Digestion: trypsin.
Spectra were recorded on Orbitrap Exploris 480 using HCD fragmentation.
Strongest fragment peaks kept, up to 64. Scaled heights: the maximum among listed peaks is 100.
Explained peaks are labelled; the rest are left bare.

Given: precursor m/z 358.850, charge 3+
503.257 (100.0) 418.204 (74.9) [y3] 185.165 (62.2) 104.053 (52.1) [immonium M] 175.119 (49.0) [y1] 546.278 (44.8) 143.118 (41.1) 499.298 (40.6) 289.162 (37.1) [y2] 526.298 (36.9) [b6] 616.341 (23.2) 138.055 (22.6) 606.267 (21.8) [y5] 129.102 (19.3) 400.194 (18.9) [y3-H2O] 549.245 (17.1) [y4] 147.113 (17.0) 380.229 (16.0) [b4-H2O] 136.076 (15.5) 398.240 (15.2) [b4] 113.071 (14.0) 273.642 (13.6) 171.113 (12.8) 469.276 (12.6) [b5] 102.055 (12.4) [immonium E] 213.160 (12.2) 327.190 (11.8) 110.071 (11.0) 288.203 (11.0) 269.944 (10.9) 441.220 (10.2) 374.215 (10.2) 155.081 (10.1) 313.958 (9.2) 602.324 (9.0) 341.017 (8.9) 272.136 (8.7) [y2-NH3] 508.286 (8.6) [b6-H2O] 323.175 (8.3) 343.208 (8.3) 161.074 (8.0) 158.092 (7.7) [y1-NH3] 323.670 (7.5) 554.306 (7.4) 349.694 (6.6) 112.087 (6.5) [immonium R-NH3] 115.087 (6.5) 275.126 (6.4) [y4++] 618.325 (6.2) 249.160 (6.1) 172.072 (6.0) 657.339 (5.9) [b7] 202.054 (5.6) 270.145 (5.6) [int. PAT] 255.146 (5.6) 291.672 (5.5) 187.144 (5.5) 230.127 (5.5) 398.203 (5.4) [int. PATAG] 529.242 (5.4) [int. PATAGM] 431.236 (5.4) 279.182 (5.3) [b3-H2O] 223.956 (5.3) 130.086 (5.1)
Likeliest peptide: KPATAGMENR, 99%
PTMs: none
Share of listed intensity explained: 40%
Bond coverage: 6 of 9
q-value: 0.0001
Observed mass: 1073.528 Da